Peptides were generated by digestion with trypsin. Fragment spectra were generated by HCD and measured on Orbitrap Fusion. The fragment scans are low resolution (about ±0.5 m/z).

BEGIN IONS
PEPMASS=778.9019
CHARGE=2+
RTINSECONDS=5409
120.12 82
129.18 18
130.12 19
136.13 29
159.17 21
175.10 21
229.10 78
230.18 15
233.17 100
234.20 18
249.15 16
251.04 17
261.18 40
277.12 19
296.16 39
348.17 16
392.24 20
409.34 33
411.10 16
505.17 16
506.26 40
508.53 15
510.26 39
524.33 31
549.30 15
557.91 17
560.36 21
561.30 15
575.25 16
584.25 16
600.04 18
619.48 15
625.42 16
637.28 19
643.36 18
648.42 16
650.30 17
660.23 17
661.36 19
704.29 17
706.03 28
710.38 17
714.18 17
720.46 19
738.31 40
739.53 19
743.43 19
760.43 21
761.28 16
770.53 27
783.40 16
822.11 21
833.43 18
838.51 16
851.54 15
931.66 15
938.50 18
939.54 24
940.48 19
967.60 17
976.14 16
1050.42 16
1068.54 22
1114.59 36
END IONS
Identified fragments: 229.10 y_2, 524.33 y_5, 637.28 y_6, 738.31 y_7, 851.54 y_8, 938.50 y_9, 584.25 y_11(2+), 261.18 b_2, 505.17 b_4, 506.26 y_5-H2O, 833.43 y_8-H2O, 233.17 a_2, 120.12 immonium F
Candidate: IFEDNSLTIGHTPL
Chance of being right: 99%
Precursor mass error: +0.7 ppm
Share of listed intensity explained: 34%
Backbone bonds with an ion: 9 of 13
Precursor neutral mass: 1555.789 Da